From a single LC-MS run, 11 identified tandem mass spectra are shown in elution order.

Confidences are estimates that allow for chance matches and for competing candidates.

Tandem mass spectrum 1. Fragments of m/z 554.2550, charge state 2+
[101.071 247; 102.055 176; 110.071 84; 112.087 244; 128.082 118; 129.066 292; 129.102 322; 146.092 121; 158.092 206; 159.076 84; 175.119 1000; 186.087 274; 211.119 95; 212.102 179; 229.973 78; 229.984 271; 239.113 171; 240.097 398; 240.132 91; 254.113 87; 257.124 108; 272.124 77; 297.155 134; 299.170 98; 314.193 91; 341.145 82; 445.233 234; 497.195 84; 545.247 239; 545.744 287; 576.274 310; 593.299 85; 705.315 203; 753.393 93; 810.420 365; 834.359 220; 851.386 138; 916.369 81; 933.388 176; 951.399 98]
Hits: {"QQEEMMRR": "90%"}
Theoretical neutral mass: 1106.4961 Da; Matched intensity: 62%; Species: Homo sapiens; Order taken from the database: M5-R7
Interpreted peaks: a1 = 101.071, imm(E) = 102.055, imm(R-NH3) = 112.087, y1-NH3 = 158.092, y1 = 175.119, b2-H2O = 239.113, b2-NH3 = 240.097, b2 = 257.124, y4^2+ = 297.155, y2-NH3 = 314.193, y3-NH3 = 445.233, b4-H2O = 497.195, precursor-H2O^2+ = 545.247, precursor-NH3^2+ = 545.744, y4-NH3 = 576.274, y4 = 593.299, y5-NH3 = 705.315, y6-NH3 = 834.359, y6 = 851.386, b7-NH3 = 916.369, b7 = 933.388

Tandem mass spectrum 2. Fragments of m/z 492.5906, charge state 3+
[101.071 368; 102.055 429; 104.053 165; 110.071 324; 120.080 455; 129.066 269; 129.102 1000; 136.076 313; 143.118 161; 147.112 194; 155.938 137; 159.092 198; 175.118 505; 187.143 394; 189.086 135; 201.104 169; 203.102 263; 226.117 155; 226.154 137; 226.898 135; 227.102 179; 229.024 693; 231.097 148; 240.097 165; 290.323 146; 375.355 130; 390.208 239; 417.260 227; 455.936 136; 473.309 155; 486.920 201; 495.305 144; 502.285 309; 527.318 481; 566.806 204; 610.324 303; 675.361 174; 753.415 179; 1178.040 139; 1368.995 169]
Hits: {"QQSESGRLSLGASR": "90%"}
Theoretical neutral mass: 1474.7488 Da; Matched intensity: 24%; Species: Homo sapiens; Order taken from the database: S5-L10, G11-S13
Interpreted peaks: a1 = 101.071, imm(E) = 102.055, y1 = 175.118, b2-NH3 = 240.097, y4 = 390.208, y10^2+ = 502.285, y11^2+ = 566.806, y12^2+ = 610.324

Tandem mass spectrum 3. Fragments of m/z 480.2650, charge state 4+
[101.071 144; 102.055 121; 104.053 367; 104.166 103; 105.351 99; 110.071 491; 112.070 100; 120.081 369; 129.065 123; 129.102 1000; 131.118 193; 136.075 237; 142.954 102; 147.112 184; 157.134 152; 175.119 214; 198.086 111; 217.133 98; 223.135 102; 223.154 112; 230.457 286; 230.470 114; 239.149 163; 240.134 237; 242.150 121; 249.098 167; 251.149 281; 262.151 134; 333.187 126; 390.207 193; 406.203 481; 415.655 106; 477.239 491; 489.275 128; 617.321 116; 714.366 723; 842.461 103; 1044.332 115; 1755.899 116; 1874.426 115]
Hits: {"LQHLQGSALQKPFHASR": "90%"}
Theoretical neutral mass: 1917.0333 Da; Matched intensity: 29%; Species: Homo sapiens; Order taken from the database: L1-Q2, H3-Q10, F13-H14
Interpreted peaks: imm(Q) = 101.071, imm(H) = 110.071, imm(F) = 120.081, y1 = 175.119, b2 = 242.150, y2 = 262.151, y3 = 333.187, y5 = 617.321, y6 = 714.366, y7 = 842.461

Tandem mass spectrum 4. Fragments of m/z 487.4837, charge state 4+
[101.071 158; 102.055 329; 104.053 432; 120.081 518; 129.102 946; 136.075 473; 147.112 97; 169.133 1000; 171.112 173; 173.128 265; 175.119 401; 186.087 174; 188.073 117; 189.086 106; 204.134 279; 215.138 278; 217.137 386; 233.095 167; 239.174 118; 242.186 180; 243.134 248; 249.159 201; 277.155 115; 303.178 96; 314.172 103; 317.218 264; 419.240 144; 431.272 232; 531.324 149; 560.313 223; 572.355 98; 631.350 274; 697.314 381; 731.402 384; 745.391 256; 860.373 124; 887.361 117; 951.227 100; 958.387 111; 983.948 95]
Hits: {"LMENGRWDEANAEKQR": "90%"}
Theoretical neutral mass: 1945.9065 Da; Matched intensity: 27%; Species: Homo sapiens; Order taken from the database: L1-A10
Interpreted peaks: imm(Q) = 101.071, imm(E) = 102.055, imm(M) = 104.053, y1 = 175.119, a2 = 217.137, y2 = 303.178, y3 = 431.272, y4 = 560.313, y5 = 631.350, y6 = 745.391

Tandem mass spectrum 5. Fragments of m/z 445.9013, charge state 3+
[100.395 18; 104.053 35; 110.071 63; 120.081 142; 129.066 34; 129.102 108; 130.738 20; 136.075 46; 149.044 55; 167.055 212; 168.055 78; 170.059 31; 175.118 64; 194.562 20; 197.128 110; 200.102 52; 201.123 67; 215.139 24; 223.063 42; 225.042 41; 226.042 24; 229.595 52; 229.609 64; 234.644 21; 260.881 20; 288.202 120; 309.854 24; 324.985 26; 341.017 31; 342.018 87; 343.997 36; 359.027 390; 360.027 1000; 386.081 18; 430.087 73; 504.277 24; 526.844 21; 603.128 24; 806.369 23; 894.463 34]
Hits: {"QEAILNYESLR": "90%"}
Theoretical neutral mass: 1334.6830 Da; Matched intensity: 9%; Species: Homo sapiens; Order taken from the database: Q1-I4, L5-Y7, E8-S9
Interpreted peaks: imm(Y) = 136.075, y1 = 175.118, y2 = 288.202, y4 = 504.277, y7 = 894.463

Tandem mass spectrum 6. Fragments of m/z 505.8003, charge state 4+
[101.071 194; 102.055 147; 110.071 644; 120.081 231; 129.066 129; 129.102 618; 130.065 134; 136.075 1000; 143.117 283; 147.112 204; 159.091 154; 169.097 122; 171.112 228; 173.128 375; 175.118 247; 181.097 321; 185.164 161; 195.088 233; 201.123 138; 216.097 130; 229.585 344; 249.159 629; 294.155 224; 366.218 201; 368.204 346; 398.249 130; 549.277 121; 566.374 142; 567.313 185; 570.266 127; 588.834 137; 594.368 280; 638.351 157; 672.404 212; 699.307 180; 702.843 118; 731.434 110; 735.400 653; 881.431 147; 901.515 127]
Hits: {"RIQPVHILTSVSSLRGTR": "90%"}
Theoretical neutral mass: 2019.1701 Da; Matched intensity: 20%; Species: Homo sapiens; Order taken from the database: R1-Q3, P4-V5, L8-T17
Interpreted peaks: imm(Q) = 101.071, imm(H) = 110.071, y1 = 175.118, b6^2+ = 366.218, b3 = 398.249, a5 = 566.374, y11^2+ = 588.834, b5 = 594.368, b6 = 731.434

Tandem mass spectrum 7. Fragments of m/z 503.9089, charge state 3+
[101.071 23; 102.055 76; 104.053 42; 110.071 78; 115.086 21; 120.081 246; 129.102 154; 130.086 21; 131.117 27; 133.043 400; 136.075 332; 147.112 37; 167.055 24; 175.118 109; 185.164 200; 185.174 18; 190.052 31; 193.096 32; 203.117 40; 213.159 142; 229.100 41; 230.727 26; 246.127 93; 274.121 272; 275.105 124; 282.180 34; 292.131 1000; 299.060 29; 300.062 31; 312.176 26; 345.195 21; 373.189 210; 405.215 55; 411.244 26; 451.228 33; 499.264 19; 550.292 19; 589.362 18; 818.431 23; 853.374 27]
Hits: {"EGYYYRQVFER": "90%"}
Theoretical neutral mass: 1508.7048 Da; Matched intensity: 21%; Species: Homo sapiens; Order taken from the database: E1-Y4, Y5-Q7, F9-E10
Interpreted peaks: imm(Q) = 101.071, a1 = 102.055, imm(F) = 120.081, imm(Y) = 136.075, y1 = 175.118, y3 = 451.228, y7^2+ = 499.264, y4 = 550.292

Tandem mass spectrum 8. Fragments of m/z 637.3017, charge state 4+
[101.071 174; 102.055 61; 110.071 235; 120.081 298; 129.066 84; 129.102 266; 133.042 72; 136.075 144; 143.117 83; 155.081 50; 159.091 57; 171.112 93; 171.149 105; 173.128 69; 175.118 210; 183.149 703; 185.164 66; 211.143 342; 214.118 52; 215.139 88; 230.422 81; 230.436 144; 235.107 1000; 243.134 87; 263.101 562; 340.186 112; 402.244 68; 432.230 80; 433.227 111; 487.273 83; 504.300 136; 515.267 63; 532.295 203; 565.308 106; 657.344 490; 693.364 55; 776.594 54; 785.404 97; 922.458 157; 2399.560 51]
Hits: {"DFLPLETTNNNNNHHQPGAWAR": "90%"}
Theoretical neutral mass: 2545.1847 Da; Matched intensity: 70%; Species: Homo sapiens; Order taken from the database: D1-F2, L3-H14, P17-A19, W20-A21
Interpreted peaks: imm(Q) = 101.071, imm(E) = 102.055, imm(H) = 110.071, imm(F) = 120.081, internal-GA = 129.066, internal-PG = 155.081, imm(W) = 159.091, y1 = 175.118, internal-LP-CO = 183.149, internal-LP = 211.143, internal-LE-CO = 215.139, a2 = 235.107, internal-LE = 243.134, b2 = 263.101, internal-PLE = 340.186, y3 = 432.230, y6 = 657.344, y7 = 785.404, y8 = 922.458

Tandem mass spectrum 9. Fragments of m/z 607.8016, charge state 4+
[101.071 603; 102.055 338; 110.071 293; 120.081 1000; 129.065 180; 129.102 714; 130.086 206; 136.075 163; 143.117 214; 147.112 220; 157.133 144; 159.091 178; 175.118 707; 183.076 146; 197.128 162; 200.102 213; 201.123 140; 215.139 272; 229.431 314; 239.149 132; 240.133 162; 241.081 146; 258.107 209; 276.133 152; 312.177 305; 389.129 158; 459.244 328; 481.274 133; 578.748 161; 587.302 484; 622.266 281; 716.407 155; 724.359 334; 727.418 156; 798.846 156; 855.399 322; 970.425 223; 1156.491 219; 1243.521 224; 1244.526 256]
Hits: {"QKIFQVAQELSGEDMHQFHR": "90%"}
Theoretical neutral mass: 2427.1754 Da; Matched intensity: 68%; Species: Homo sapiens; Order taken from the database: Q1-L10, G12-E13
Interpreted peaks: a1 = 101.071, imm(E) = 102.055, imm(H) = 110.071, b2-H2O^2+ = 120.081, y1 = 175.118, internal-AQ = 200.102, internal-LS = 201.123, b2-H2O = 239.149, b2-NH3 = 240.133, internal-QE = 258.107, internal-FQ = 276.133, y2 = 312.177, internal-SGED = 389.129, y3 = 459.244, y9^2+ = 578.748, y4 = 587.302, y10^2+ = 622.266, y5 = 724.359, y13-NH3^2+ = 798.846, y6 = 855.399, y7 = 970.425, y9 = 1156.491, y10 = 1243.521, y10 isotope = 1244.526

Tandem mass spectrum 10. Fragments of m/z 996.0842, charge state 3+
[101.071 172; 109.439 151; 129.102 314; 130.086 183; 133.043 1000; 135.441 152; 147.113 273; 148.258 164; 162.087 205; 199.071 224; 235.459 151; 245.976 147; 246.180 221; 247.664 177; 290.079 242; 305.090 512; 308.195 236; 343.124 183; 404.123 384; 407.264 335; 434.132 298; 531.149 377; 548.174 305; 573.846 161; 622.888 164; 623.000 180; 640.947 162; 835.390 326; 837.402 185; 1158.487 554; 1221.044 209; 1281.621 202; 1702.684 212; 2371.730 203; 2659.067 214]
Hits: {"SGC(+57.02)ENPPIVSKDWDNEYC(+57.02)SNEC(+57.02)VVK": "90%"}
Theoretical neutral mass: 2985.2579 Da; Matched intensity: 60%; Species: Homo sapiens; Order taken from the database: S1-C3, P6-D12, W13-E16, Y17-C18, S19-V23
Interpreted peaks: y1-H2O = 129.102, y1-NH3 = 130.086, imm(C(cam)) = 133.043, y1 = 147.113, y2 = 246.180, b3 = 305.090, internal-PPI = 308.195, internal-C(+57.02)EN = 404.123, internal-PPIV = 407.264, b4 = 434.132, b5-NH3 = 531.149, b5 = 548.174, y7 = 835.390, y9 = 1158.487, y13 = 1702.684

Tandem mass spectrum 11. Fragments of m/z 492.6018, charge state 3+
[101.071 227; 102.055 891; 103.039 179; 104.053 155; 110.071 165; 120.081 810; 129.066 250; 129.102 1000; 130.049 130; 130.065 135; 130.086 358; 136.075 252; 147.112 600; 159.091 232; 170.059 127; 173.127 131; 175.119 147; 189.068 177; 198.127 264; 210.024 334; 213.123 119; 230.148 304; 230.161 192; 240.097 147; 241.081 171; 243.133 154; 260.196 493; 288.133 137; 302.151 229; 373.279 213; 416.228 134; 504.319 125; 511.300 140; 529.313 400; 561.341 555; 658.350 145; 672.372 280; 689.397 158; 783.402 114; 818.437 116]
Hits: {"KTWLEEQGMILK": "99%"}
Theoretical neutral mass: 1474.7854 Da; Matched intensity: 67%; Species: Homo sapiens; Order taken from the database: K1-T2
Interpreted peaks: imm(Q) = 101.071, imm(E) = 102.055, imm(M) = 104.053, y1-H2O = 129.102, y1-NH3 = 130.086, y1 = 147.112, imm(W) = 159.091, internal-GM = 189.068, b2-NH3 = 213.123, b2 = 230.148, internal-LE = 243.133, y2 = 260.196, internal-TW = 288.133, internal-GMI = 302.151, y3 = 373.279, b3 = 416.228, y4 = 504.319, b4-H2O = 511.300, b4 = 529.313, y5 = 561.341, b5 = 658.350, y6-NH3 = 672.372, y6 = 689.397, y7 = 818.437

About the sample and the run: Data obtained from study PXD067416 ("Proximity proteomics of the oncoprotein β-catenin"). The sample analysed here came from Homo sapiens. The digestion used trypsin. Instrument: LTQ Orbitrap Velos, HCD.